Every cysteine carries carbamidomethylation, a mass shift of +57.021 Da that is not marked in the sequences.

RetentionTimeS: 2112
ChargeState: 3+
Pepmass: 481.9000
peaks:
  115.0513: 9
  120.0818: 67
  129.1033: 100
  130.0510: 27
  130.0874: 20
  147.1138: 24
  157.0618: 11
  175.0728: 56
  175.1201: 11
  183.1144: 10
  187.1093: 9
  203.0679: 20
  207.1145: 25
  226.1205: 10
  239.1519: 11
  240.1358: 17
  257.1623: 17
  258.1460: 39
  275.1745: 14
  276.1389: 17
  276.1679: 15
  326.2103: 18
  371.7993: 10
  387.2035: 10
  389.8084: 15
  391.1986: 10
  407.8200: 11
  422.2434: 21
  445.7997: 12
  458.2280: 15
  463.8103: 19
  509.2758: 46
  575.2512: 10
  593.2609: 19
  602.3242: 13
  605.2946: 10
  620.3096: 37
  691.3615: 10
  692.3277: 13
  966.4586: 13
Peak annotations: 129.1033 [y1-H2O] | 120.0818 [immonium F] | 175.0728 [a2] | 509.2758 [y4] | 258.1460 [y2-NH3] | 620.3096 [y5-NH3] | 147.1138 [y1] | 422.2434 [y3] | 130.0874 [y1-NH3] | 203.0679 [b2] | 593.2609 [b5] | 257.1623 [y2-H2O] | 276.1389 [int(FQ)] | 458.2280 [int(KDVD)] | 275.1745 [y2] | 966.4586 [y8] | 692.3277 [b6] | 575.2512 [b5-H2O] | 391.1986 [int(FKD)]
Candidate sequences:
1) N(deam)SFKDVDQSFQK (0.99)
Monoisotopic mass: 1442.6678 Da
Precursor error: +7.2 ppm
Matched intensity: 66%
Protein: Guanylate-binding protein 5 (GBP5, Q96PP8)
Residues: 369-380
Protein's organism: Homo sapiens
Neutral mass: 1442.678 Da

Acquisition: Sample origin: Homo sapiens. Protein digestion was performed with trypsin. The experiment used HCD for fragmentation.